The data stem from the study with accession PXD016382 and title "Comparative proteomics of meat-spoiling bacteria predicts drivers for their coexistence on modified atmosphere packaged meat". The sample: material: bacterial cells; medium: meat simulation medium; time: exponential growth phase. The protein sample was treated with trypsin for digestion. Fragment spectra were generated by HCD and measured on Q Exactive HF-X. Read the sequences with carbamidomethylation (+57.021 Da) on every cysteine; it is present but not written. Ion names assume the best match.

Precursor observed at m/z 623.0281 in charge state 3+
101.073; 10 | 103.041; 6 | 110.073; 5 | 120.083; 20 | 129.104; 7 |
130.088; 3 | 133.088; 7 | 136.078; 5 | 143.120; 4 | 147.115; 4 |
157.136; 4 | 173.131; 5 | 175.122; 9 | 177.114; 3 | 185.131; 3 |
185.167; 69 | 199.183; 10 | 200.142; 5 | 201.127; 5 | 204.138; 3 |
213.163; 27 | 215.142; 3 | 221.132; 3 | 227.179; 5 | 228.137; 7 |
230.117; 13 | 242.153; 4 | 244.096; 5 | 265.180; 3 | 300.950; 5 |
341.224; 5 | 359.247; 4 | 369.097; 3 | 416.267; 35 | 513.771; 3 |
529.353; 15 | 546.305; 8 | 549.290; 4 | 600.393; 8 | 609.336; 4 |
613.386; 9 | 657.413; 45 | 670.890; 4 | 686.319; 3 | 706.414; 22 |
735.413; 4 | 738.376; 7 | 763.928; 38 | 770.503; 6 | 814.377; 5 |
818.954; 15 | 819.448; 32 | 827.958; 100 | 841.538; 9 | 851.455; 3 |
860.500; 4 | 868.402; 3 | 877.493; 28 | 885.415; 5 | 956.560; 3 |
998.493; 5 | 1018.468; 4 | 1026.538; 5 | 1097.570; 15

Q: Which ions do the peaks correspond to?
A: 101.073 [imm. Q] | 157.136 [int AL-CO] | 175.122 [y1] | 185.131 [int AL] | 185.167 [a2] | 200.142 [int VQ-CO] | 213.163 [b2] | 228.137 [int VQ] | 242.153 [int ALG] | 244.096 [int QD] | 265.180 [y5 2+] | 341.224 [b3] | 359.247 [y3] | 416.267 [y4] | 513.771 [b9 2+] | 529.353 [y5] | 549.290 [b10 2+] | 600.393 [y6] | 613.386 [y12 2+] | 657.413 [y7] | 670.890 [y13 2+] | 706.414 [y14 2+] | 763.928 [y15 2+] | 770.503 [y8] | 818.954 [y16-H2O 2+] | 819.448 [y16-NH3 2+] | 827.958 [y16 2+] | 841.538 [y9] | 877.493 [y17 2+] | 956.560 [y10] | 1026.538 [b9] | 1097.570 [b10]

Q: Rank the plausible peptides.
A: IVQDADRLDALGAIGIAR [firm, 99%]

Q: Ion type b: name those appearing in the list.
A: b2, b3, b9 and b10.

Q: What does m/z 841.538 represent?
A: That peak, m/z 841.538, is y9: the last 9 residues (ALGAIGIAR), charge 1+.

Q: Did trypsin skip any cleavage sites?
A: Cleavage was missed after R7, for a total of 1.

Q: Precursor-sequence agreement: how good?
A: Referenced to the computed m/z of 623.0180, the error is +16.1 ppm.